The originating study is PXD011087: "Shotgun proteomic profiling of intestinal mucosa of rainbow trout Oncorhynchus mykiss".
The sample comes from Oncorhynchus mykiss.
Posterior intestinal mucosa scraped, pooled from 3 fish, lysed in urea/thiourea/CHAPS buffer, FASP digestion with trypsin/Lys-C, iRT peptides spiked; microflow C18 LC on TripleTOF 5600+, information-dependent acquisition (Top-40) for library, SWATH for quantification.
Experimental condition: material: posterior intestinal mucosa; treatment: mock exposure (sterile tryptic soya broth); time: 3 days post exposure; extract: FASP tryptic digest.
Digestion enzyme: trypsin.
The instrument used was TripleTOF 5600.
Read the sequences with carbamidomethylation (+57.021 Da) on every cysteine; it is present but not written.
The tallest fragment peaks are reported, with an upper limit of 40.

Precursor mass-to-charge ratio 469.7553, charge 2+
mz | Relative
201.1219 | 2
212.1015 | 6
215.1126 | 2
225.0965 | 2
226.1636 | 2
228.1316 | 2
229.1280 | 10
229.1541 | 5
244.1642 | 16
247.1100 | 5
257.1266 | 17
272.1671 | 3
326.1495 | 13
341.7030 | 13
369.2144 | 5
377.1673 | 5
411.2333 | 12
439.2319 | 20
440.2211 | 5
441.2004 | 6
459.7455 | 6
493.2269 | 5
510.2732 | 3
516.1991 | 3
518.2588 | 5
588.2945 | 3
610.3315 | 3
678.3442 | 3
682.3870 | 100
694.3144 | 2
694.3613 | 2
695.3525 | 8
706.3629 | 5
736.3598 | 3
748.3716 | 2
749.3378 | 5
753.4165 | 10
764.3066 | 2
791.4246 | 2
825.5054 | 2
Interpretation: GGAAPNNIPK (80%)
Precursor neutral mass: 937.496 Da
Peak identities:
212.1015 PN internal
229.1280 a4
244.1642 y2
257.1266 b4
326.1495 PNN internal
341.7030 y6++
439.2319 PNNI internal
682.3870 y6
695.3525 b8
753.4165 y7